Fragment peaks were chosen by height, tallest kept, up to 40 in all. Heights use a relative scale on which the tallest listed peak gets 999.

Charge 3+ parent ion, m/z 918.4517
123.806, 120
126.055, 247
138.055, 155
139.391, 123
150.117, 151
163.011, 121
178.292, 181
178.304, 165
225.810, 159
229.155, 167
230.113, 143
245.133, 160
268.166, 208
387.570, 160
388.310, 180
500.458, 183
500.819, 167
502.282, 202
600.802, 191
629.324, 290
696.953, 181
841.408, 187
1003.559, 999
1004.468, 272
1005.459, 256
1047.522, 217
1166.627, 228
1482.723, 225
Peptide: KASN[+0.9840]GGLPDYPVAGGSDYPGEVLYVAR (more likely than not, 80%) / other (less likely, 20%)
Precursor neutral mass: 2752.333 Da
Peak assignments: 230.113 -> b(5)^2; 268.166 -> internal GLP; 502.282 -> y(9)^2; 600.802 -> b(12)^2; 629.324 -> b(7); 841.408 -> b(9); 1003.559 -> y(9); 1004.468 -> b(10); 1166.627 -> y(10); 1482.723 -> y(14)

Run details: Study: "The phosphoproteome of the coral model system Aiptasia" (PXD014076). Sample source (organism): Exaiptasia diaphana. Phosphoproteomics of the sea anemone Aiptasia comparing aposymbiotic (symbiont-free) and symbiotic anemones. Recorded for this sample: material: whole anemones; extract: TiO2 phosphopeptide enrichment after high pH fractionation. The proteins were cleaved with trypsin. Fragment peaks have been charge-reduced to 1+ wherever their charge could be determined.